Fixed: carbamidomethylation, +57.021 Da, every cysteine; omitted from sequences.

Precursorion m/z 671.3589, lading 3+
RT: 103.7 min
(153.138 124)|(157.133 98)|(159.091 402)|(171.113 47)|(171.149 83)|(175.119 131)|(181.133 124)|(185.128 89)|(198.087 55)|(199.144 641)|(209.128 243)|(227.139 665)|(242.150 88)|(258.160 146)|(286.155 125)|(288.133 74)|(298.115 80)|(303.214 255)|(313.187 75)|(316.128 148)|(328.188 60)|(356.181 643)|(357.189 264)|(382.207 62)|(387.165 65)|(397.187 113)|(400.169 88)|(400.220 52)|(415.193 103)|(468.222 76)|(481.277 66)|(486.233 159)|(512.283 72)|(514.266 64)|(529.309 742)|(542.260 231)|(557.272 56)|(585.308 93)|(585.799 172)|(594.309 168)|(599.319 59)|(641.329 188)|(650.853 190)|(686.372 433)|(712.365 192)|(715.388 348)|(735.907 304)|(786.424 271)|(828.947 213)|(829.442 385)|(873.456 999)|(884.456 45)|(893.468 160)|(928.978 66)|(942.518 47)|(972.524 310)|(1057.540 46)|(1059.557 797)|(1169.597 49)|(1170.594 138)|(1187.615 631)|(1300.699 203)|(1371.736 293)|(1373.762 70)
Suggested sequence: (ac)-LAEWVAIQSVSAWPEKR [more likely than not, 80%]
Neutral mass: 2011.055 Da
Ions assigned: 873.46 y7+ | 1059.56 y9+ | 529.31 y4+ | 227.14 b2+ | 356.18 b3+ | 199.14 a2+ | 1187.62 y10+ | 686.37 y12++ | 159.09 immonium W | 829.44 y14++ M+1 | 715.39 y5+ | 972.52 y8+ | 735.91 y13++ | 1371.74 y12+ | 786.42 y6+ | 357.19 internal-WVA | 303.21 y2+ | 209.13 b2-H2O+ | 542.26 b4+ | 828.95 y14++ | 1300.70 y11+ | 712.37 b6+ | 650.85 y11++ | 641.33 b5+ | 585.80 y10-NH3++ | 594.31 y10++ | 893.47 y15++ | 486.23 internal-AEWV | 316.13 internal-EW | 258.16 internal-WV-CO | 1170.59 y10-NH3+ | 175.12 y1+ | 286.16 internal-WV | 157.13 internal-AI-CO | 585.31 y10-H2O++ | 185.13 internal-AI | 242.15 internal-IQ | 313.19 internal-AIQ | 288.13 internal-EW-CO | 512.28 y4-NH3+ | 928.98 y16++ | 387.17 internal-AEW | 514.27 a4+ | 328.19 a3+ | 400.22 internal-AIQS | 1169.60 y10-H2O+ | 171.11 internal-VA | 884.46 y15-H2O++

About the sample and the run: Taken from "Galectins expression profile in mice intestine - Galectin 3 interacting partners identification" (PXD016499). Sample source (organism): Mus musculus. Digest: trypsin. Ion dissociation was performed by HCD.